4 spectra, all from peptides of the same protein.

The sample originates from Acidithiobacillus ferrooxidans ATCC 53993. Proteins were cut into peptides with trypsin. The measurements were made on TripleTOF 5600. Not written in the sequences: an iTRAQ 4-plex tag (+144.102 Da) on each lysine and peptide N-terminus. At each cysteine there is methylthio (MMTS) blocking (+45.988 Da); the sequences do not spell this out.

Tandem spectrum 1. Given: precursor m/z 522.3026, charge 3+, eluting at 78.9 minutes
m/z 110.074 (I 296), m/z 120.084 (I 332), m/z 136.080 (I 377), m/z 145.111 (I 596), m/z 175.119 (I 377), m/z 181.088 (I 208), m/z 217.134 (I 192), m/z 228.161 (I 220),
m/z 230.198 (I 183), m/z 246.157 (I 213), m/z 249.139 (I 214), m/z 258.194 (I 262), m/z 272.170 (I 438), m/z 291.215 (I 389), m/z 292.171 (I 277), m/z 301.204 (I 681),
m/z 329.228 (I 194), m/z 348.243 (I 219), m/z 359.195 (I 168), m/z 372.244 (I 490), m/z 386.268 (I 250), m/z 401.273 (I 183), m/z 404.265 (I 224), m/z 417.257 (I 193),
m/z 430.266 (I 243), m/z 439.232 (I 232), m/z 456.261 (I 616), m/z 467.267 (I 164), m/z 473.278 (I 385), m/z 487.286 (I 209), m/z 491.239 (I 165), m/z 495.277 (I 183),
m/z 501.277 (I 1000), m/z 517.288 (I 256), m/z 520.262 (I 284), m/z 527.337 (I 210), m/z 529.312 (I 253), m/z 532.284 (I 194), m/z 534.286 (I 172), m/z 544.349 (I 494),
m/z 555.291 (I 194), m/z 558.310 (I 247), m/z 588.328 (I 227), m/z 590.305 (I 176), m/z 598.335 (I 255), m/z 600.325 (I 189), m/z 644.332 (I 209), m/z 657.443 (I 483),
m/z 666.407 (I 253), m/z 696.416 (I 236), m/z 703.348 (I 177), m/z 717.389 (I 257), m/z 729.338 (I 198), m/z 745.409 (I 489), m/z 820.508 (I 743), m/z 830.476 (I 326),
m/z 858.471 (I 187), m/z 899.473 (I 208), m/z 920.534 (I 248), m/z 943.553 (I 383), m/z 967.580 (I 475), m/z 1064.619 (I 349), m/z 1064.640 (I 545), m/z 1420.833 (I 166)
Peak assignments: 120.084 = imm F | 175.119 = y1 | 230.198 = a1 | 258.194 = b1 | 272.170 = y2 | 329.228 = y4^2+ | 473.278 = a3 | 501.277 = b3 | 527.337 = y3-NH3 | 588.328 = y8-H2O^2+ | 598.335 = b4 | 657.443 = y4 | 696.416 = int. FYIK | 745.409 = b5 | 820.508 = y5 | 967.580 = y6 | 1064.640 = y7
Match: LNEPFYIKPR (0.99)

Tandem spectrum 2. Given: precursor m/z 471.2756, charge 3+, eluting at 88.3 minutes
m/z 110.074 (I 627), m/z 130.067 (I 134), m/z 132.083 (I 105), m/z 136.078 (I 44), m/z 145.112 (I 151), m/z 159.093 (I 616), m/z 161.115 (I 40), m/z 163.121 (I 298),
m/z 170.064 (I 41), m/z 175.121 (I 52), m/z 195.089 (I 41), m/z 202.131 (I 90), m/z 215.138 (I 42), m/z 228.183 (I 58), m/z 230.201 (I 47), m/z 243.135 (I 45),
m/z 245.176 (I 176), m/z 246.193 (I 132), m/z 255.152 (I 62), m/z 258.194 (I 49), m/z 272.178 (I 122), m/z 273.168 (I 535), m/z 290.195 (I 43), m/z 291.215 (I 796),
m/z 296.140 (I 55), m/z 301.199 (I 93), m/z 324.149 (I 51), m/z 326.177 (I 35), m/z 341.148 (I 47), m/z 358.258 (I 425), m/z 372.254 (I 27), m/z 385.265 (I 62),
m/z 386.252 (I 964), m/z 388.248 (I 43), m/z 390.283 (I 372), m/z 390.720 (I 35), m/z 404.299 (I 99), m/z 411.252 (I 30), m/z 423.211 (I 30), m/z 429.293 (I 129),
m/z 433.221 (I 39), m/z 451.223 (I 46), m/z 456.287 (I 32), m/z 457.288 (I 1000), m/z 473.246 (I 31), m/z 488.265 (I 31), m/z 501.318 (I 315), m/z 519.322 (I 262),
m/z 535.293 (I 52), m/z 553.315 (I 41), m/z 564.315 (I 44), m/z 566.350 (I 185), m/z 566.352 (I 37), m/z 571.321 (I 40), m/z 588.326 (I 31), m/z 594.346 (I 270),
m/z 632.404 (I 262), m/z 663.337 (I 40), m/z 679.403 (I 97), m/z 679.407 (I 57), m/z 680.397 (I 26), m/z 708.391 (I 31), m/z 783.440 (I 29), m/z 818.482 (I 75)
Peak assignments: 110.074 = imm H | 159.093 = imm W | 202.131 = b1 | 215.138 = int. IE-CO | 243.135 = int. IE | 245.176 = a2 | 273.168 = b2 | 291.215 = y1 | 358.258 = a3 | 386.252 = b3 | 390.283 = y2 | 390.720 = b6^2+ | 429.293 = a4 | 457.288 = b4 | 501.318 = y3-H2O | 519.322 = y3 | 566.352 = a5 | 594.346 = b5 | 632.404 = y4 | 818.482 = y5
Match: GALAHWIEVK (0.99)

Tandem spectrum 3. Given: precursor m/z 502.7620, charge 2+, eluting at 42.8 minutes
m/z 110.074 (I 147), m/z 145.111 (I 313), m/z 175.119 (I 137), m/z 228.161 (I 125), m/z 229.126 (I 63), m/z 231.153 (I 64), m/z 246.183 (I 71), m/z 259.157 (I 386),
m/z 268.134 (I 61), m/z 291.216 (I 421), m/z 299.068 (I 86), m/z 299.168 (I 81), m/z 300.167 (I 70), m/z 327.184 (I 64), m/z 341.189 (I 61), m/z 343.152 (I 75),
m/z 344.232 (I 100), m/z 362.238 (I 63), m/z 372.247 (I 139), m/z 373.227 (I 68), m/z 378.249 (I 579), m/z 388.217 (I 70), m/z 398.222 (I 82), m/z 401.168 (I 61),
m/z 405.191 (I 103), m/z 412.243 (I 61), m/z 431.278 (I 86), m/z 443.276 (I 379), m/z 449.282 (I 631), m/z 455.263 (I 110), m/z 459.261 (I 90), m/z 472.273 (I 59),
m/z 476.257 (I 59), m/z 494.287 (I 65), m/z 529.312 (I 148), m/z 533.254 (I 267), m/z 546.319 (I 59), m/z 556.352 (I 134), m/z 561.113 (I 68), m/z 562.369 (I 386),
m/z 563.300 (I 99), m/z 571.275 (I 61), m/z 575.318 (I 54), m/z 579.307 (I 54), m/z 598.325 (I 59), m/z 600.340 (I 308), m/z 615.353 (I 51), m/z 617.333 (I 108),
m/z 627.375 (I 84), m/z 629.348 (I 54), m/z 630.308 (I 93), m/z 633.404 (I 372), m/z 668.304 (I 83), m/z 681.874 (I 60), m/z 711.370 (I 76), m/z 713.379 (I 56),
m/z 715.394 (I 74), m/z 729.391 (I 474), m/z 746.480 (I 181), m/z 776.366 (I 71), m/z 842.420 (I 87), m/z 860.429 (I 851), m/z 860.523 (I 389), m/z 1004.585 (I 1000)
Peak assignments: 145.111 = tag ion | 175.119 = y1 | 405.191 = b2 | 455.263 = y4-NH3 | 529.312 = y5 | 533.254 = b4 | 600.340 = y6 | 630.308 = b5 | 711.370 = y7-H2O | 729.391 = y7
Match: MEAGPLSR (0.99)

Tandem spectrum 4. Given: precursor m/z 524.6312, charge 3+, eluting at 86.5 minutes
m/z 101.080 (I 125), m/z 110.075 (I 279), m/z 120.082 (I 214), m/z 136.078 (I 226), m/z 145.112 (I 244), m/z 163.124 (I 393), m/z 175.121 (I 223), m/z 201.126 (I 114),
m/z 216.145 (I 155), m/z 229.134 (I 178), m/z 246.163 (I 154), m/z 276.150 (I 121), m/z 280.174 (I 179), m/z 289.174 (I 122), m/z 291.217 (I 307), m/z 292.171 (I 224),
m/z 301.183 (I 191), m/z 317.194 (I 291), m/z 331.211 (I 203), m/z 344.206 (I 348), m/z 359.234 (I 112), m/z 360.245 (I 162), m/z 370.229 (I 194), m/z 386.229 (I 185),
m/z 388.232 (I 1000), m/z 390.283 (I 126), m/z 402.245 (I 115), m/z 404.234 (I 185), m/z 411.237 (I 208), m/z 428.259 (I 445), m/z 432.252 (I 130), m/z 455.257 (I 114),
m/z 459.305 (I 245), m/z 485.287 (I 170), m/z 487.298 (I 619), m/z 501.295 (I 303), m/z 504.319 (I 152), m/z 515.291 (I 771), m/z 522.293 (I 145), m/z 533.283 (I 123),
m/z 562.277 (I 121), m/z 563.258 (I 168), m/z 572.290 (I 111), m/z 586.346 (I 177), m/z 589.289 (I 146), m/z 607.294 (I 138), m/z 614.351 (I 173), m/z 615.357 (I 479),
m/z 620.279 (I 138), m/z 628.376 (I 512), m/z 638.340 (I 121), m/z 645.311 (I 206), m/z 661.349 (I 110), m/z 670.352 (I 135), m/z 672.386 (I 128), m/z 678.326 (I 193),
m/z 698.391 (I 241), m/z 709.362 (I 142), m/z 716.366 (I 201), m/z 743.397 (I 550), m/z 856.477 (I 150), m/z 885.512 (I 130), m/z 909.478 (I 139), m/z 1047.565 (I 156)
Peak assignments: 175.121 = y1 | 216.145 = b1 | 317.194 = b2 | 331.211 = y3 | 388.232 = b3 | 411.237 = y4-NH3 | 428.259 = y4 | 459.305 = a4 | 487.298 = b4 | 515.291 = y5 | 615.357 = b5 | 628.376 = y6 | 670.352 = y13-NH3^2+ | 698.391 = b6-H2O | 743.397 = y7 | 856.477 = y8
Match: ATAVQTLDISPVGR (0.99)

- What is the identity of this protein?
  Cytochrome-c3 hydrogenase (DN052_04135, A0A2W1K5N5).

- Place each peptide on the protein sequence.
  ATAVQTLDISPVGR (2-15), MEAGPLSR (356-363), LNEPFYIKPR (420-429), GALAHWIEVK (444-453).

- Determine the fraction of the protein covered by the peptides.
  Of 532 residues, they cover 42 (8%).